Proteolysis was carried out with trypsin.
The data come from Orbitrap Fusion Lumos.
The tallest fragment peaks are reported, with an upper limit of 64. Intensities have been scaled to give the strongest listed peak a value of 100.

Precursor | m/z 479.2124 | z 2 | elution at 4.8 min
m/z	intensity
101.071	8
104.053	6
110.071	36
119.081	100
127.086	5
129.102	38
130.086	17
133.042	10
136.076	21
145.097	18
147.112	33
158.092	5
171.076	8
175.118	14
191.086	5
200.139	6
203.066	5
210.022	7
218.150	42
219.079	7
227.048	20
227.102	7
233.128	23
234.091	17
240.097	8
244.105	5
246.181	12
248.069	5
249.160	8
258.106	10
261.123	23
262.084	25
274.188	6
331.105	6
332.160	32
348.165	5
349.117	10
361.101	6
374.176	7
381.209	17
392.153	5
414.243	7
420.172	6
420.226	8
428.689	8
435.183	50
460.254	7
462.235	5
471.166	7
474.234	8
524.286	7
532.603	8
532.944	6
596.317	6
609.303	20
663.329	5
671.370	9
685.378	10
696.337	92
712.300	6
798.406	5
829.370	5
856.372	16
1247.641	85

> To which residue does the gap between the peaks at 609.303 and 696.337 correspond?
Observed difference: 87.034. Matching residue: serine (S). Residue mass: 87.032.

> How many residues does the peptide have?
Residues: 8.

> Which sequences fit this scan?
{"TC(+57.02)SMPYAK": "99%"}

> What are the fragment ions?
147.112 = y1; 218.150 = y2; 381.209 = y3; 609.303 = y5; 696.337 = y6; 856.372 = y7; 428.689 = y7 2+; 262.084 = b2; 349.117 = b3; 129.102 = y1-H2O; 130.086 = y1-NH3; 200.139 = y2-H2O; 460.254 = y4-H2O; 420.172 = y7-NH3 2+; 331.105 = b3-H2O; 234.091 = a2; 332.160 = internal PYA; 104.053 = immonium M; 133.042 = immonium C(cam); 136.076 = immonium Y

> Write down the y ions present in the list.
y1, y2, y3, y5, y6 and y7.

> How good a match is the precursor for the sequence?
Using the theoretical m/z of 479.2121, one obtains an error of +0.7 ppm.

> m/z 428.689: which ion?
At m/z 428.689: y7 2+, corresponding to the last 7 residues (CSMPYAK), charge 2+.

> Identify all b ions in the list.
b2 and b3.